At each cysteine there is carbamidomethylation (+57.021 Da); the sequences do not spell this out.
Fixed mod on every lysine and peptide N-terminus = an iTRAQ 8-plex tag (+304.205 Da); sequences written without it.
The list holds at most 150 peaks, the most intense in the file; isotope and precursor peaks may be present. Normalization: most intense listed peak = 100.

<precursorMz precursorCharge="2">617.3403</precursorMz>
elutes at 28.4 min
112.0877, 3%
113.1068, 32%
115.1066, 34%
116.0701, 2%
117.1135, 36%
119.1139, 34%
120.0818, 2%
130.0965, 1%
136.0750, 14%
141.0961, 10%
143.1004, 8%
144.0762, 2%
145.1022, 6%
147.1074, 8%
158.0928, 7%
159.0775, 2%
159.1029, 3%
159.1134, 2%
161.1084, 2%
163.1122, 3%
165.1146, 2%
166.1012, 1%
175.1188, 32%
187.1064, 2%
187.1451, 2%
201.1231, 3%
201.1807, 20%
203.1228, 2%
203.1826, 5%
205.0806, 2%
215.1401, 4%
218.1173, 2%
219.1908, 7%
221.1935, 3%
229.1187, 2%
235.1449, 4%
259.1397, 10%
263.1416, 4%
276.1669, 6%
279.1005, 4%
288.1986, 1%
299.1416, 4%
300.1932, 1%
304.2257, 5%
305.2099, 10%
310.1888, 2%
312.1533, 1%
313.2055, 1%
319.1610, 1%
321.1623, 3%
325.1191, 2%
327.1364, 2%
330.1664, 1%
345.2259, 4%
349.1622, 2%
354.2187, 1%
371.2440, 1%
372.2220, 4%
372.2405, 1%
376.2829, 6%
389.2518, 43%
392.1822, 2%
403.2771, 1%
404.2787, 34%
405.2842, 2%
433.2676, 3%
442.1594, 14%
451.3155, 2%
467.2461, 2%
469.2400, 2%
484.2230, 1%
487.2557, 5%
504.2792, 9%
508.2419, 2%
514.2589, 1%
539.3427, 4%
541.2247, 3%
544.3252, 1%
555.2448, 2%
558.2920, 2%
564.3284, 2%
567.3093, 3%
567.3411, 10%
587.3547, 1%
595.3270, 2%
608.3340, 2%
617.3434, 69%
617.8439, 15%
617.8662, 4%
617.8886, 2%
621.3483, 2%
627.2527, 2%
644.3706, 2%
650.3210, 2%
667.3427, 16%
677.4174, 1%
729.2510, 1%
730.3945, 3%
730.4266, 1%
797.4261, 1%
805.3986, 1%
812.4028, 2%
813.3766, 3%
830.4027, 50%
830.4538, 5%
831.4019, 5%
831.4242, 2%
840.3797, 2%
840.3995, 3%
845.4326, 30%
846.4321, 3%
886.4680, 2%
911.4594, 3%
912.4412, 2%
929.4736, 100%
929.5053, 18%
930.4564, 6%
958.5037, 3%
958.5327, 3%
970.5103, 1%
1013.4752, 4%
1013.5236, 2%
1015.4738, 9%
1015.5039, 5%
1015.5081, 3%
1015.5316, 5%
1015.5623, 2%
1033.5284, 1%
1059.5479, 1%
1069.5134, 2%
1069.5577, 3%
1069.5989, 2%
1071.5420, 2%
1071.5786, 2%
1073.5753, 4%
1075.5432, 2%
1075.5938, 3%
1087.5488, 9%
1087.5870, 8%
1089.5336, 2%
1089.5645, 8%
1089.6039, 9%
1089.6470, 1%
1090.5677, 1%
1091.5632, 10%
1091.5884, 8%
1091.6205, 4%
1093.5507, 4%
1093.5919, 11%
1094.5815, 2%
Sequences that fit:
#1 VYYDLTR [0.99]
Mods: only the fixed ones
Matched intensity: 54%
Bonds covered: 6 of 6
Protein's organism: Felis catus
Measured neutral mass: 1232.666 Da
Residues the ladder does not order: none
Marked peaks: p++ at 617.3434; y6 at 830.4027; y3 at 389.2518; reporter at 117.1135; reporter at 115.1066; reporter at 119.1139; b1 at 404.2787; reporter at 113.1068; y1 at 175.1188; b4 at 845.4326; y5 at 667.3427; p++ isotope at 617.8439; Imm-Y at 136.0750; internal YYD at 442.1594; y2-NH3 at 259.1397; intact tag at 305.2099; b2 at 567.3411; y4 at 504.2792; y1-NH3 at 158.0928; a1 at 376.2829; y2 at 276.1669; y6 isotope at 831.4019; y4-NH3 at 487.2557; a2 at 539.3427; y3-NH3 at 372.2220; b4 isotope at 846.4321; b3 at 730.3945; y6-NH3 at 813.3766; Imm-R-NH3 at 112.0877; b5 at 958.5327; y6-H2O at 812.4028; y5-NH3 at 650.3210; internal YDL at 392.1822; p-H2O++ at 608.3340; internal YYDL at 555.2448; b1 isotope at 405.2842; b6 at 1059.5479; internal DLT-H2O at 312.1533; internal DLT at 330.1664; y3-H2O at 371.2440

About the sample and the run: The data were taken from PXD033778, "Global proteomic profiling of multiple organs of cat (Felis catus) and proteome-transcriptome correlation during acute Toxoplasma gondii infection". The sample was prepared from Felis catus. Conditions of this sample: time: 7 days post-infection. Protease used: trypsin. These spectra were measured on TripleTOF 5600.